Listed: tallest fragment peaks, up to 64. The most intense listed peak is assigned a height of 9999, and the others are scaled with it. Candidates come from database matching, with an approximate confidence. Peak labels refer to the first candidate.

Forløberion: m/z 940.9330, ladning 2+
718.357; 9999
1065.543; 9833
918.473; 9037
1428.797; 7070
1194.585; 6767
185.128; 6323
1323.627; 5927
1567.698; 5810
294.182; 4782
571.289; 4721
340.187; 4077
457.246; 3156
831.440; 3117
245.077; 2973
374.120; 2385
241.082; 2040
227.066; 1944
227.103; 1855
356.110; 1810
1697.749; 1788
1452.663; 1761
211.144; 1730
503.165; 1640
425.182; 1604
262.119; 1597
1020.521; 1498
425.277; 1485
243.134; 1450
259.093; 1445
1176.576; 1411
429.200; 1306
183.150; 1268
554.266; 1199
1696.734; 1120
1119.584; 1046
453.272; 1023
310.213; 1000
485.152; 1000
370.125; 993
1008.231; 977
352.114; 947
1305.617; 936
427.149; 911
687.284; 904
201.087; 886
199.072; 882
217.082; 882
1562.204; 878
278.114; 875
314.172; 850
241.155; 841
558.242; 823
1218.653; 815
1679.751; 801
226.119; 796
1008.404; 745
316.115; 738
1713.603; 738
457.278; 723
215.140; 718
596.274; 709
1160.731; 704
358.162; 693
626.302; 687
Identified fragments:
| m/z | ion |
|---|---|
| 294.182 | y2 |
| 457.246 | y3 |
| 571.289 | y4 |
| 718.357 | y5 |
| 831.440 | y6 |
| 918.473 | y7 |
| 1065.543 | y8 |
| 1194.585 | y9 |
| 1323.627 | y10 |
| 1452.663 | y11 |
| 1567.698 | y12 |
| 1696.734 | y13 |
| 185.128 | b2 |
| 314.172 | b3 |
| 429.200 | b4 |
| 558.242 | b5 |
| 687.284 | b6 |
| 554.266 | y4-17 |
| 1176.576 | y9-18 |
| 1305.617 | y10-18 |
| 215.140 | int LE-28 |
| 217.082 | int ED-28 |
| 227.066 | int ED-18 |
| 241.082 | int EE-18 |
| 243.134 | int LE |
| 245.077 | int ED |
| 259.093 | int EE |
| 262.119 | int FN |
| 278.114 | int NY |
| 356.110 | int EDE-18 |
| 358.162 | int LED |
| 374.120 | int EDE |
| 425.182 | int FNY |
| 503.165 | int EDEE |
| 1697.749 | y13 M+1 |
Ranked matches:
- ALEDEEEFSIFNYFK: confident
Calculated mass: 1879.8516 Da
Protein match: DNA-directed RNA polymerase III subunit RPC6 (RPC34, P32910)
Protein positions: 284-298
Protein's organism: Saccharomyces cerevisiae
Neutral mass: 1879.851 Da

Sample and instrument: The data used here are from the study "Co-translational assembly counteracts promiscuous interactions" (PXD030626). The origin of the sample is Saccharomyces cerevisiae. Proteins were subjected to digestion with trypsin. For these measurements the instrument was Orbitrap Fusion Lumos. Processing: isotope clusters collapsed and converted to charge 1; other peaks left as measured.